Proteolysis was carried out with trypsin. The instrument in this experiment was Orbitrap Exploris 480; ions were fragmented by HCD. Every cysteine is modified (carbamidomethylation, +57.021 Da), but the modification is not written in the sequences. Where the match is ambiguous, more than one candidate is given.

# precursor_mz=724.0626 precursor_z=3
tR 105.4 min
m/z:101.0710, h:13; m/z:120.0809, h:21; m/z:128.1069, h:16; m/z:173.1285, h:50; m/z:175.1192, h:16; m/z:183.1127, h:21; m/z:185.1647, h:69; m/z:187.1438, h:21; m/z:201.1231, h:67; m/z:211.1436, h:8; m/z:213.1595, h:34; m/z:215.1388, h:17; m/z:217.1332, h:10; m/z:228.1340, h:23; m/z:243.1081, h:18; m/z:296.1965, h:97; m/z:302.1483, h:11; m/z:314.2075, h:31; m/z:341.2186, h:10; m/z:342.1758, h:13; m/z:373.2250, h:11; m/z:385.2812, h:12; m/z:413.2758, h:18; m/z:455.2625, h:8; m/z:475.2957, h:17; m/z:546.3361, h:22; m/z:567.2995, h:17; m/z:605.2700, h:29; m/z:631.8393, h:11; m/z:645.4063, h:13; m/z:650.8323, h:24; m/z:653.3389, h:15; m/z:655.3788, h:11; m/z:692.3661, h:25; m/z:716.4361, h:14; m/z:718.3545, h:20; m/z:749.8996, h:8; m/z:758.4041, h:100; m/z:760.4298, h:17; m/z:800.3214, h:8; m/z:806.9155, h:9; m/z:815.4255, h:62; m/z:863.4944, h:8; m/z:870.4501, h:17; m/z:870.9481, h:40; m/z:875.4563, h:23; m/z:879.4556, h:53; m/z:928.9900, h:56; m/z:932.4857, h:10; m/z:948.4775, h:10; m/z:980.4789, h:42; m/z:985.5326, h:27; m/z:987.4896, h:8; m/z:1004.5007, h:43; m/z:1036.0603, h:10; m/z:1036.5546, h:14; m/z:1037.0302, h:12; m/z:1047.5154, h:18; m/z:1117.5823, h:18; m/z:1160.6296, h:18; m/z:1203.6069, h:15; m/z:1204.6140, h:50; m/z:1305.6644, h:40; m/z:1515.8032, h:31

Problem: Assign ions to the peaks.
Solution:
y1 175.1192
y4 475.2957
y5 546.3361
y6 645.4063
y7 760.4298
y8 875.4563
y9 1004.5007
y10 1117.5823
y11 1204.6140
y12 1305.6644
y12 2+ 653.3389
y14 1515.8032
y14 2+ 758.4041
y15 2+ 815.4255
y16 2+ 879.4556
y17 2+ 928.9900
y18 2+ 985.5326
y19 2+ 1036.0603
b2 201.1231
b3 314.2075
b4 413.2758
b6 655.3788
y15-NH3 2+ 806.9155
y16-H2O 2+ 870.4501
y16-NH3 2+ 870.9481
b2-H2O 183.1127
b3-H2O 296.1965
a2 173.1285
a4 385.2812
internal IV-CO 185.1647
internal TI-CO 187.1438
internal PL 211.1436
internal IV 213.1595
internal TI 215.1388
internal VQ 228.1340
internal QN 243.1081
internal IVQ 341.2186
internal VQN 342.1758
internal IVQN 455.2625
imm Q 101.0710
y19 2+ isotope 1036.5546

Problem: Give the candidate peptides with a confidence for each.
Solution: {"VTIVQNPLTSLEDDVAATKR": "near certain"}

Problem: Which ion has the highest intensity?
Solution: m/z 758.4041 is identified as y14 2+, representing the last 14 residues (PLTSLEDDVAATKR), charge 2+.